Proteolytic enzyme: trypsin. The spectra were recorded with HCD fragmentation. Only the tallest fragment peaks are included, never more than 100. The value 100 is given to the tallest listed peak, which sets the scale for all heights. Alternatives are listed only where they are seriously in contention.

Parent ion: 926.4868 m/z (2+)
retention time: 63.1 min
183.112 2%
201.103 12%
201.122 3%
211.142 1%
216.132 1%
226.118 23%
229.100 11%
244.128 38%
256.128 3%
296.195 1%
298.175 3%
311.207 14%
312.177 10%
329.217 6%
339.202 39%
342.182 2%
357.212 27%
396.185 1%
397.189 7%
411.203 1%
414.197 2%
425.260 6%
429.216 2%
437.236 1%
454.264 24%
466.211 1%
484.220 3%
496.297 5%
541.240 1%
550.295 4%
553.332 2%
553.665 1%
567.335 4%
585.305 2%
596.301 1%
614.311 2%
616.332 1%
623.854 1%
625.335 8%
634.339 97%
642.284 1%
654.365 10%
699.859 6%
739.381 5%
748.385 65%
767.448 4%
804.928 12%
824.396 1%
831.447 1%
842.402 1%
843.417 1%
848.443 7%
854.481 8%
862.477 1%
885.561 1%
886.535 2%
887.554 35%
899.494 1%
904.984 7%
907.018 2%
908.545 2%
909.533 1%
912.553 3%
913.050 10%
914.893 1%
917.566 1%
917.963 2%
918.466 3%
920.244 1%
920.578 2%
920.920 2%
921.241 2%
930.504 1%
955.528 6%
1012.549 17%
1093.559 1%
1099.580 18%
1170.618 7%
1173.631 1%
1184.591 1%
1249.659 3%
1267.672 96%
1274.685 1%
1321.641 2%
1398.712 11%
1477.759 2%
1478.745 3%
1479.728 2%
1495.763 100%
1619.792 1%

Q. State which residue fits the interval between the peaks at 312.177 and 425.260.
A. A residue mass of 113.084, that of leucine or isoleucine (L/I), matches the observed gap of 113.083.

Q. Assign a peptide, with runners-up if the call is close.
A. {"(carb)-LSLPMPASGTSLSAAIHR": "high"}

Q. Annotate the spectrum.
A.
internal SL-H2O 183.112
internal PM-CO 201.103
internal SL 201.122
internal LP 211.142
a2+ 216.132
b2-H2O+ 226.118
internal PM 229.100
b2+ 244.128
internal PAS 256.128
internal SLP 298.175
y2+ 312.177
a3+ 329.217
b3-H2O+ 339.202
internal LPM 342.182
b3+ 357.212
internal PMPA 397.189
internal PASGT 414.197
y3+ 425.260
internal SLPM 429.216
b4+ 454.264
internal PMPAS 484.220
y4+ 496.297
internal PMPASG 541.240
y11++ 550.295
y5+ 567.335
b5+ 585.305
y13-H2O++ 625.335
y13++ 634.339
y6+ 654.365
y14++ 699.859
y15-H2O++ 739.381
y15++ 748.385
y7+ 767.448
y16++ 804.928
y17++ 848.443
y8+ 854.481
y9+ 955.528
y10+ 1012.549
y11+ 1099.580
y12+ 1170.618
y13-H2O+ 1249.659
y13+ 1267.672
y14+ 1398.712
y15-H2O+ 1477.759
y15-NH3+ 1478.745
y15+ 1495.763